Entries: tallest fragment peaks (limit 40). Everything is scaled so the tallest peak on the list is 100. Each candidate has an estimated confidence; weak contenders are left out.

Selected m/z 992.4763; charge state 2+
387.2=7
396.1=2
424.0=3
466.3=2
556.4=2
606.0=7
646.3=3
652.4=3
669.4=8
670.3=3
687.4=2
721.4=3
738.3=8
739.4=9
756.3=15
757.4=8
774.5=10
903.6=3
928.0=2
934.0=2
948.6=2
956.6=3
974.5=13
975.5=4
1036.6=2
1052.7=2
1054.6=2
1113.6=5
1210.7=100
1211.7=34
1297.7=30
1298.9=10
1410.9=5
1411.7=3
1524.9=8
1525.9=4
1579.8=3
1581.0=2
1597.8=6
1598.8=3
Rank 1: EGSSVNLSPPLEQC[+57.0215]VPDR
Confidence: 99%
PTMs: carbamidomethylation on C14 | Formula: C82H134N24O31S | Calculated monoisotopic mass: 1982.9368 Da | Precursor error: +0.7 ppm | Share of listed intensity explained: 79% | Bonds covered: 8 of 17 | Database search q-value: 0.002 | Protein: Prothrombin (F2, P00734) | Residues: 200-217 | Protein's organism: Homo sapiens | Specificity: one end was not made by the enzyme
Marked peaks:
y3	387.2
y5	646.3
y7	903.6
y9	1113.6
y10	1210.7
y10(2+)	606.0
y11	1297.7
y12	1410.9
y13	1524.9
b7	687.4
b15	1597.8
b6-H2O	556.4
b7-H2O	669.4
b15-H2O	1579.8
y6-H2O or b8-H2O	756.3
y6 or b8	774.5
y10 13C	1211.7
y11 13C	1298.9
y12 13C	1411.7
y13 13C	1525.9
b15-H2O 13C	1581.0
b15 13C	1598.8

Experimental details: Sample from Homo sapiens. Conditions of this sample: material: carotid atherosclerotic plaque tissue; clinical group: carotid atherosclerosis; method: SDS-PAGE in-gel tryptic digest, label-free LC-MS/MS; fraction: gel band 10. Cleaved with trypsin. The technique used to fragment the peptides was CID. Fragment m/z values are accurate only to about 0.5.